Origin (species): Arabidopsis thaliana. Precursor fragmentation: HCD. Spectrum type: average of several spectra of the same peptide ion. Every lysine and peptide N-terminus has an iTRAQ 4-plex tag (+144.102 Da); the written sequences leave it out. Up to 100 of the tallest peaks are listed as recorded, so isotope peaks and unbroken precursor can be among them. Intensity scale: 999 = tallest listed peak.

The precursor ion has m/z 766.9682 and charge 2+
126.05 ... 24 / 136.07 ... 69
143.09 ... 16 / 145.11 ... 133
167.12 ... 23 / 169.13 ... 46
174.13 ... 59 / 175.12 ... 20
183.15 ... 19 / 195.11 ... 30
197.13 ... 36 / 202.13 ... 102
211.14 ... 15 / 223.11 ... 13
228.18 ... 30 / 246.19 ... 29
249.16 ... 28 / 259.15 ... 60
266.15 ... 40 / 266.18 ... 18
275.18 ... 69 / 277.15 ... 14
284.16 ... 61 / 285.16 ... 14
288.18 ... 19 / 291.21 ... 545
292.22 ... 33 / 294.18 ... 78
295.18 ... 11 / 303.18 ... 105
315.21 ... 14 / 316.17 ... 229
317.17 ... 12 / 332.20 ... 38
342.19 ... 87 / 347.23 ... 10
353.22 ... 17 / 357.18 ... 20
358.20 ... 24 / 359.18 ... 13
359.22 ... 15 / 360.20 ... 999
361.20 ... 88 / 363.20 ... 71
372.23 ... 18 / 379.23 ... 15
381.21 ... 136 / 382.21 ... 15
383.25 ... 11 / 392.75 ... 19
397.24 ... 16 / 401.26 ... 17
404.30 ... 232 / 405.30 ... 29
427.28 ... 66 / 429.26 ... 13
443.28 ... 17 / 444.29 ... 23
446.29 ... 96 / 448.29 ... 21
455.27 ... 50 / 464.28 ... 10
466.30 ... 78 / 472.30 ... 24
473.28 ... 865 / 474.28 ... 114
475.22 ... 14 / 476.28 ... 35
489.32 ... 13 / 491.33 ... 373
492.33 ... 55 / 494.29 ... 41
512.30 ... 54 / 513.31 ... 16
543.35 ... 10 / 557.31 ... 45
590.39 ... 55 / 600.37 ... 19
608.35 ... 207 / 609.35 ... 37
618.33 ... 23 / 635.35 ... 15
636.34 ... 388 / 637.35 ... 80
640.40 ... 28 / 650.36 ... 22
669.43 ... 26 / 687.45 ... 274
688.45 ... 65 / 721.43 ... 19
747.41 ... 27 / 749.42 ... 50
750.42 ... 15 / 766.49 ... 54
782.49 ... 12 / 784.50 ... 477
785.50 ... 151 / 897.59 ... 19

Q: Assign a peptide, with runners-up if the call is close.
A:
1. GTGIYLPPVSLK [confident, 99%]

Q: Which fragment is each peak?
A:
y(1): 291.21
y(2): 404.30
y(3): 491.33
y(5): 687.45
y(6): 784.50
y(6)^2: 392.75
y(7): 897.59
b(1): 202.13
b(2): 303.18
b(3): 360.20
b(4): 473.28
b(5): 636.34
b(6): 749.42
y(5)-18: 669.43
b(3)-18: 342.19
b(4)-18: 455.27
b(5)-18: 618.33
a(1): 174.13
a(2): 275.18
a(3): 332.20
a(5): 608.35
a(6): 721.43
internal PP-28: 167.12
internal PV-28: 169.13
internal LP-28: 183.15
internal PP: 195.11
internal PV: 197.13
internal LP: 211.14
internal IY-28: 249.16
internal PVS-18: 266.15
internal IY: 277.15
internal PVS: 284.16
internal PPV: 294.18
internal PPVS: 381.21
internal PVSL: 397.24
internal PPVSL: 494.29
imm(Y): 136.07
tag ion: 145.11
internal PVS+i: 285.16
y(1)+i: 292.22
internal PPV+i: 295.18
b(3)+i: 361.20
internal PPVS+i: 382.21
y(2)+i: 405.30
b(4)+i: 474.28
y(3)+i: 492.33
a(5)+i: 609.35
b(5)+i: 637.35
y(5)+i: 688.45
b(6)+i: 750.42
y(6)+i: 785.50

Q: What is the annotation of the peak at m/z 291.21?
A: m/z 291.21 = y(1); the last residue (K), charge 1+.